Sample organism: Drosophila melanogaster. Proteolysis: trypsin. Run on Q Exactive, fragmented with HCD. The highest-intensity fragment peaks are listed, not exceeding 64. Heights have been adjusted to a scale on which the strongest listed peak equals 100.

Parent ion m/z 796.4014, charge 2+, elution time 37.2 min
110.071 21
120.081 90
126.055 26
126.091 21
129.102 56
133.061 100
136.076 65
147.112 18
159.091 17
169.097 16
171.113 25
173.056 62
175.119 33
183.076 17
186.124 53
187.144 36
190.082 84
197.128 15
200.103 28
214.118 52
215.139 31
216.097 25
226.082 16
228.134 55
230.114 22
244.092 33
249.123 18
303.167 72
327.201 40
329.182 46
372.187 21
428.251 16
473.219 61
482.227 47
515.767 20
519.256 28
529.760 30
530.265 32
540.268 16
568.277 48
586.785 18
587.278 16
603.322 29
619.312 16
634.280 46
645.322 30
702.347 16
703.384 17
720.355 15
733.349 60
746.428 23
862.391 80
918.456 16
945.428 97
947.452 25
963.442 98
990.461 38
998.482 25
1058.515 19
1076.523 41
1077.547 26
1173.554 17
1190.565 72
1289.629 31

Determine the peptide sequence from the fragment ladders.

The neutral mass is 1590.788 Da for the 2+ precursor at m/z 796.4014.

y ladder, starting at 19.018 for water plus a proton, read from the C-terminus:
y1 133.061: +114.043 = N
y2 190.082: +57.021 = G
y3 303.167: +113.085 = L/I
Intact peptide (MH+) less the final y ion: 1288.63 = a gap, not read here

b ions read from the N-terminal end; the starting point is a proton (1.007):
b2 244.092: +243.085 = a mass that would fit D + Q, or E + N, or G + W
b3 372.187: +128.095 = K
b4 519.256: +147.069 = F
b5 634.280: +115.024 = D
b6 733.349: +99.069 = V
b7 862.391: +129.042 = E
b8 963.442: +101.051 = T
b9 1076.523: +113.081 = L/I
b10 1190.565: +114.042 = N
b11 1289.629: +99.064 = V
Last b ion to MH+ minus water: 284.16 = a mass that would fit Q + R

The steps fix (243.085 Da)KFDVETLNVLGN, where a mass stands for residues that they leave open. Read L as L or I.

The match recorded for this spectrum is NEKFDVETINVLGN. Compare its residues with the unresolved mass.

243.085 = NE (calculated 243.086)
Its calculated mass is 1590.789 Da, and the precursor gives 1590.788.

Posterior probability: 0.99
Fragment annotation: 133.06 [y1] | 963.44 [b8] | 945.43 [b8-18] | 120.08 [immonium F] | 190.08 [y2] | 862.39 [b7] | 1190.57 [b10] | 303.17 [y3] | 173.06 [y2-17] | 473.22 [b8-18^2] | 733.35 [b6] | 228.13 [int IN] | 186.12 [int NV-28] | 214.12 [int NV] | 482.23 [b8^2] | 329.18 [int TIN] | 634.28 [b5] | 1076.52 [b9] | 327.20 [int INV] | 187.14 [int TI-28] | 244.09 [b2] | 530.27 [b9-18^2 isotope] | 1289.63 [b11] | 215.14 [int TI] | 529.76 [b9-18^2] | 645.32 [b11^2] | 519.26 [b4] | 216.10 [a2] | 171.11 [int LG] | 372.19 [b3] | 1058.52 [b9-18] | 586.79 [b10-18^2] | 1173.55 [b10-17] | 226.08 [b2-18] | 428.25 [int TINV] | 587.28 [b10-17^2] | 197.13 [int TI-18]